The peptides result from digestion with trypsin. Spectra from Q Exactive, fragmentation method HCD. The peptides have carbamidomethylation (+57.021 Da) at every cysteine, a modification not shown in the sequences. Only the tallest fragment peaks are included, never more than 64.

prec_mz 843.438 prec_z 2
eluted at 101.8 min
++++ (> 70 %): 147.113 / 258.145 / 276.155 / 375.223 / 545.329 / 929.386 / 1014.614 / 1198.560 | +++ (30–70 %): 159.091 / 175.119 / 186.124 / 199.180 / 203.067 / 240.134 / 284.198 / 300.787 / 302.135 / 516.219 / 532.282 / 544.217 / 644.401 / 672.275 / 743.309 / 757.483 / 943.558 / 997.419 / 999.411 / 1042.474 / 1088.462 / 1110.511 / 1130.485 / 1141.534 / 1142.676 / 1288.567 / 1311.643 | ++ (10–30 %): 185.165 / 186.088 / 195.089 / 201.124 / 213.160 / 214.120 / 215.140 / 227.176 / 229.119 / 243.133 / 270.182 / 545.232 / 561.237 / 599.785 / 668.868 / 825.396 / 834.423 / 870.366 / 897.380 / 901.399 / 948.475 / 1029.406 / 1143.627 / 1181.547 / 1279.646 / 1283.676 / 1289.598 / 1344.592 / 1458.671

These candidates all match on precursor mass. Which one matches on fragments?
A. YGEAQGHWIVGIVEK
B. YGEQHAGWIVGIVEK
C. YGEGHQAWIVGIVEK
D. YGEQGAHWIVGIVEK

Option: C; peptide: YGEGHQAWIVGIVEK. Series b and y, matched ions: 15 for A, 15 for B, 17 for C and 15 for D.

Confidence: 0.99
Explained peaks:
147.113 y1
276.155 y2
375.223 y3
545.329 y5
644.401 y6
757.483 y7
943.558 y8
668.868 y12^2
544.217 b5
672.275 b6
743.309 b7
929.386 b8
1042.474 b9
1141.534 b10
1198.560 b11
599.785 b11^2
1311.643 b12
258.145 y2-H2O
1181.547 b11-NH3
516.219 a5
901.399 a8
834.423 precursor-H2O^2
185.165 int(IV-CO)
195.089 int(GH)
201.124 int(VE-CO)
213.160 int(IV)
229.119 int(VE)
270.182 int(IVG)
159.091 imm. W